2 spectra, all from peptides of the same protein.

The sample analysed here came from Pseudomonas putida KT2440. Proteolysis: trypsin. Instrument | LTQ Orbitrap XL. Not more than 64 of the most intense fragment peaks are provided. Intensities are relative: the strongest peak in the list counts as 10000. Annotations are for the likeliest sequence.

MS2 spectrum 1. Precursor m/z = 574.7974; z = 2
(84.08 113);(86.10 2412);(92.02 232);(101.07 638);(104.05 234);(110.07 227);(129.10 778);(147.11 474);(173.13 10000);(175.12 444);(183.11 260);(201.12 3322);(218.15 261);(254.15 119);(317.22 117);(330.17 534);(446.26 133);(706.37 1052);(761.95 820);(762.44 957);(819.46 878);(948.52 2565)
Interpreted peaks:
84.08  immonium K-NH3
86.10  immonium L/I
104.05  immonium M
129.10  y1-H2O
147.11  y1
173.13  a2
183.11  b2-H2O
201.12  b2
218.15  y2
317.22  y3
330.17  b3
446.26  y4
Candidate peptides:
  TVELMEEVAK (confidence 0.99)

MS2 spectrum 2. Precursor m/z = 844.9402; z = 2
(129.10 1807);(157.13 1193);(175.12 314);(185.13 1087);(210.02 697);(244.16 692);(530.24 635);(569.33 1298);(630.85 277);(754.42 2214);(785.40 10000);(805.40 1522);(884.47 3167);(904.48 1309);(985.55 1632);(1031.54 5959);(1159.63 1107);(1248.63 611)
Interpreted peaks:
157.13  a2
175.12  y1
185.13  b2
530.24  b5
630.85  y11(2+)
785.40  y7
805.40  b7
884.47  y8
904.48  b8
1031.54  y9
1159.63  y10
Candidate peptides:
  AIEDTKFVPAWGQAR (confidence 0.99)

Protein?
Isoleucine--tRNA ligase (ileS, Q88Q92).

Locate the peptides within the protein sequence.
AIEDTKFVPAWGQAR (440-454), TVELMEEVAK (492-501).

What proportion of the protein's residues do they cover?
They cover 3% of the protein, 25 of its 943 residues.